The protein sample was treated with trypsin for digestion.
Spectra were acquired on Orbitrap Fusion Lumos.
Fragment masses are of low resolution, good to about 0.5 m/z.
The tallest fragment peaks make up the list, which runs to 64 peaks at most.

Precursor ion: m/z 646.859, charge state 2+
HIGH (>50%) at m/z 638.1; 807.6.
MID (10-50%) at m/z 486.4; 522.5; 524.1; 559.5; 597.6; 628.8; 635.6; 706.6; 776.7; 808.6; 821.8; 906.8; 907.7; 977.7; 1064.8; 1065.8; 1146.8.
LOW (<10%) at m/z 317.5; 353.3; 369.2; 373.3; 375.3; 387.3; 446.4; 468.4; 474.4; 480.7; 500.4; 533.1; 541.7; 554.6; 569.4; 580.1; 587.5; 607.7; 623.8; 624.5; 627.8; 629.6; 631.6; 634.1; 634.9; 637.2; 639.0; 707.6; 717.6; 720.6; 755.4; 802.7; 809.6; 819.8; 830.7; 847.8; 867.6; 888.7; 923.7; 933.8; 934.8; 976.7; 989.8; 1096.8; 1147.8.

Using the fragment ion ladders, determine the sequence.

The precursor m/z of 646.859 at charge 2+ translates to a neutral mass of 1291.703 Da.

The y ladder begins at 19.018 (water plus a proton) and is read from the C-terminus:
y? 317.5: +298.5 = an unread stretch
y? 446.4: +128.9 = E
y? 559.5: +113.1 = L/I
y? 706.6: +147.1 = F
y? 807.6: +101.0 = T
y? 906.8: +99.2 = V
y? 977.7: +70.9 = A
y? 1064.8: +87.1 = S
Interval from the last y ion to the full peptide (MH+): 227.9 = a mass that would fit D + L/I, or E + V, or M + P, or N + N

b ions in order from the N-terminus, measured from a proton (1.007):
b? 387.3: +386.3 = an unread stretch
b? 486.4: +99.1 = V
b? 587.5: +101.1 = T
b? 976.7: +389.2 = an unread stretch
b? 1146.8: +170.1 = a mass that would fit A + V, or G + L/I
From the last b ion to the whole peptide (MH+ - H2O): 127.9 = K/Q

These steps get as far as [227.9]SAVTFLE[170.1](K/Q), leaving the gaps open. L is written for L/I.

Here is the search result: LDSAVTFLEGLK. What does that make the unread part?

- LD: calculated 228.111, observed 227.9
- GL: calculated 170.106, observed 170.1
Whole peptide: calculated 1291.702 Da, measured 1291.703.

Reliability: almost certain
Ions assigned:
- 317.5: y3
- 387.3: b4
- 446.4: y4
- 468.4: b5-H2O
- 486.4: b5
- 524.1: y10-H2O++
- 533.1: y10++
- 559.5: y5
- 569.4: b6-H2O
- 587.5: b6
- 638.1: p-H2O++
- 706.6: y6
- 707.6: y6 M+1
- 807.6: y7
- 808.6: y7 M+1
- 888.7: y8-H2O
- 906.8: y8
- 907.7: y8 M+1
- 976.7: b9
- 977.7: y9
- 1064.8: y10
- 1065.8: y10 M+1
- 1146.8: b11
- 1147.8: b11 M+1